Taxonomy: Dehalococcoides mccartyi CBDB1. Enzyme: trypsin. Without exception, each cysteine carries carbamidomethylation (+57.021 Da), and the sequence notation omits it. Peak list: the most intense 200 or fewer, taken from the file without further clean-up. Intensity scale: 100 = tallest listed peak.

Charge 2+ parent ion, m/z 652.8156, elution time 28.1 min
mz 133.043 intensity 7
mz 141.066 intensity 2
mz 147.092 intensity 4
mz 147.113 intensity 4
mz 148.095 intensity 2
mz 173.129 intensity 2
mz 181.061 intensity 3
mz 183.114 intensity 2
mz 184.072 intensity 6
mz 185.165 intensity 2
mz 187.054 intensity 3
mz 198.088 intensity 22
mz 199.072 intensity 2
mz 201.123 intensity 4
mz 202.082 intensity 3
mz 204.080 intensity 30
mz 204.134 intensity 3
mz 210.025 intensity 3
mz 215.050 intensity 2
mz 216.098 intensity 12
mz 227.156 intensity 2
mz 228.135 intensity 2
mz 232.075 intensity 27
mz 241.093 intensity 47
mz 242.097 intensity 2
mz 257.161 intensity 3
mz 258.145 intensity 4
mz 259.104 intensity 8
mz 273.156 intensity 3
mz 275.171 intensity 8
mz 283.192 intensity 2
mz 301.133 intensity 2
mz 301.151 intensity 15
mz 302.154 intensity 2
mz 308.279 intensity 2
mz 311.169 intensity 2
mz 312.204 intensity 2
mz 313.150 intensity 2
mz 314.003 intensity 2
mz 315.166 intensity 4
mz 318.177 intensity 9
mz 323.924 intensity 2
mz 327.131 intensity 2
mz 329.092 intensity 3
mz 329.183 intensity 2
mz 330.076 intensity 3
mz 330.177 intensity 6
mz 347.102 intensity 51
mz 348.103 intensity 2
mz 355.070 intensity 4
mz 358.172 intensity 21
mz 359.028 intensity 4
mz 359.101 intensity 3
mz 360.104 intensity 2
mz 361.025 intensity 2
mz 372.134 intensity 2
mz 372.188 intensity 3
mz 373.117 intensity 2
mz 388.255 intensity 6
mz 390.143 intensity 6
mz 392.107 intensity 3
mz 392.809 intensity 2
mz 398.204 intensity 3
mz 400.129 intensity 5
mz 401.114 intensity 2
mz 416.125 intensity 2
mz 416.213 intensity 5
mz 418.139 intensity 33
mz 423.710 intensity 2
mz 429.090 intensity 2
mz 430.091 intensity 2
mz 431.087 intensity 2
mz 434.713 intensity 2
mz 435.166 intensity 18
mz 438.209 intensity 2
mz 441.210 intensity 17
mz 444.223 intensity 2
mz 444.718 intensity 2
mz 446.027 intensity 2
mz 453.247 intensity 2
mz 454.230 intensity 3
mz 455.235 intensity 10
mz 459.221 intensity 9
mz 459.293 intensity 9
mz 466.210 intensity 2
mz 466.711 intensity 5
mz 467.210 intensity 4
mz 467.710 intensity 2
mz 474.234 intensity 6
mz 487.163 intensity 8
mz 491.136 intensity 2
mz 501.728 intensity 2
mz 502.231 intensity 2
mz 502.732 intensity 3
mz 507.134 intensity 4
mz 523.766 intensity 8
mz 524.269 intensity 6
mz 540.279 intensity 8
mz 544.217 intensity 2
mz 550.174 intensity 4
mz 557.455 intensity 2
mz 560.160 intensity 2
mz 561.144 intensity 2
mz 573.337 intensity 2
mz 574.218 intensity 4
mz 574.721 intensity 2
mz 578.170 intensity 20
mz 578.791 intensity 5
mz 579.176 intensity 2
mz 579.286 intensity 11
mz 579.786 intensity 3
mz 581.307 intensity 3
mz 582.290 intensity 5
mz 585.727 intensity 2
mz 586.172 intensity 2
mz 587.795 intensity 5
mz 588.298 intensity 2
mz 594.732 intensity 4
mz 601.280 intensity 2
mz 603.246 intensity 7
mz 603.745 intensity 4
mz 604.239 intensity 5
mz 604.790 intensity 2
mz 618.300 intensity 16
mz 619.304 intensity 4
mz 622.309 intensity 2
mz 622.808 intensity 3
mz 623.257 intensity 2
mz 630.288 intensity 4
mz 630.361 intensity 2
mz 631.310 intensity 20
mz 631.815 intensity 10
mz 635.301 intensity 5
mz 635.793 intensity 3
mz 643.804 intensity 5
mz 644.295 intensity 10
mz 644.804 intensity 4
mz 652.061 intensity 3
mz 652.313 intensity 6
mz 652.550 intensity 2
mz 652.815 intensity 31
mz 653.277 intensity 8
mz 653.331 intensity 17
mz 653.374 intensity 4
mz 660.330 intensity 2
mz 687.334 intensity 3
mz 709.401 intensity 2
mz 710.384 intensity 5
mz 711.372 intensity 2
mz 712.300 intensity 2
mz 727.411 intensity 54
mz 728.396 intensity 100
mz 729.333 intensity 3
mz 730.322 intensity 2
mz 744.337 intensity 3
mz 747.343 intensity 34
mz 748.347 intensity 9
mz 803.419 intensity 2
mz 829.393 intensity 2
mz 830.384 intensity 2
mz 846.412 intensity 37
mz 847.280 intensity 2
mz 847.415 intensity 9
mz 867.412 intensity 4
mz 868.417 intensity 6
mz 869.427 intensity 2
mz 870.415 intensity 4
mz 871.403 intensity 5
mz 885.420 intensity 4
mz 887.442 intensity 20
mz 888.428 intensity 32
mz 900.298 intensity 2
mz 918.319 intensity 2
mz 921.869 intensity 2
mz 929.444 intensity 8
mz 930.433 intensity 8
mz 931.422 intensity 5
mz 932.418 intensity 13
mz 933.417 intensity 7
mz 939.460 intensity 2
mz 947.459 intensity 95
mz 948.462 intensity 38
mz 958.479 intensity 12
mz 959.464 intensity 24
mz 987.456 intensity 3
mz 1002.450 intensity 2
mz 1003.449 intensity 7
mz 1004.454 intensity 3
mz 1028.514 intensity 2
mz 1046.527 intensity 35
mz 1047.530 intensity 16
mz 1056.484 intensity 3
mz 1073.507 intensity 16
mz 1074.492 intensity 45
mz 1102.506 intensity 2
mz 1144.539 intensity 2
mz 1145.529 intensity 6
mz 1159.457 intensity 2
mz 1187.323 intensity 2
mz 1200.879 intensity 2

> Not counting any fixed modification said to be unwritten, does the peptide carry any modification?
Yes. Modification entry: carbamylation on the N-terminus.

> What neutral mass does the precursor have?
1303.617 Da [(m/z − 1.00728) × 2].

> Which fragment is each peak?
| m/z | ion |
|---|---|
| 147.113 | y1 |
| 204.134 | y2 |
| 318.177 | y3 |
| 455.235 | y4 |
| 618.300 | y5 |
| 747.343 | y6 |
| 846.412 | y7 |
| 423.710 | y7^2 |
| 947.459 | y8 |
| 474.234 | y8^2 |
| 1046.527 | y9 |
| 523.766 | y9^2 |
| 587.795 | y10^2 |
| 259.104 | b2 |
| 358.172 | b3 |
| 459.221 | b4 |
| 687.334 | b6 |
| 987.456 | b8 |
| 301.151 | y3-NH3 |
| 438.209 | y4-NH3 |
| 729.333 | y6-H2O |
| 730.322 | y6-NH3 |
| 929.444 | y8-H2O |
| 930.433 | y8-NH3 |
| 1028.514 | y9-H2O |
| 578.791 | y10-H2O^2 |
| 579.286 | y10-NH3^2 |
| 241.093 | b2-H2O |
| 441.210 | b4-H2O |
| 540.279 | b5-H2O |
| 330.177 | a3 |
| 959.464 | a8 |
| 643.804 | prec-H2O^2 |
| 652.815 | prec^2 |
| 311.169 | int(QVT-H2O) |
| 329.183 | int(QVT) |
| 544.217 | int(EYHN) |
| 242.097 | b2-H2O isotope |
| 302.154 | y3-NH3 isotope |
| 524.269 | y9^2 isotope |
| 579.786 | y10-NH3^2 isotope |
| 588.298 | y10^2 isotope |
| 619.304 | y5 isotope |
| 748.347 | y6 isotope |
| 847.415 | y7 isotope |
| 948.462 | y8 isotope |
| 1047.530 | y9 isotope |

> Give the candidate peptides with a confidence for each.
(+43.01)-SQVTVEYHNGK (prob. 90%)

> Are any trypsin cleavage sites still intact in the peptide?
There are none.

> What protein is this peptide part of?
S-adenosylmethionine synthase (metK, Q3ZZN7), residues 183 to 193.